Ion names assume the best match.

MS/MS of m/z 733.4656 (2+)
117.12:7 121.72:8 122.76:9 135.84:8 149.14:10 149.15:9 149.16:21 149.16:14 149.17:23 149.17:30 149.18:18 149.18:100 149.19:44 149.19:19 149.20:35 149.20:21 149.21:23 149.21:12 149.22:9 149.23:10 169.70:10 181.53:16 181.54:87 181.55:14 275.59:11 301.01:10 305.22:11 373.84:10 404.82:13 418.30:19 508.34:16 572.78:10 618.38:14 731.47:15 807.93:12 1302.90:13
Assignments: 508.34 y2, 418.30 b1, 618.38 b3, 731.47 b4, 305.22 cleaved tag
Top candidate: [TMTpro]-IAELAGVGK[TMTpro], 0.90
Modified residues: a TMTpro tag on the N-terminus and a TMTpro tag on K9 | Molecular formula: C54[13C]14H118N12[15N]4O18 | Calculated mass: 1464.9161 Da | Error: +0.4 ppm | Intensity explained: 10% | Protein match: FAD-dependent oxidoreductase domain-containing protein 1 (Foxred1, Q3TQB2) | Location: 299-307 | Taxon: Mus musculus | Order not fixed by the main ion series: A2-E3, A5-V7, G8-K9

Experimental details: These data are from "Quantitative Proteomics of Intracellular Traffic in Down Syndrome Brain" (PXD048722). The sample was prepared from Mus musculus. Conditions of this sample: strain: Ts65Dn x B6C3F1 offspring; material: cerebral cortex synaptic fraction; extract: Triton-insoluble synaptic fraction. Cleaved with trypsin. Spectra from Orbitrap Fusion.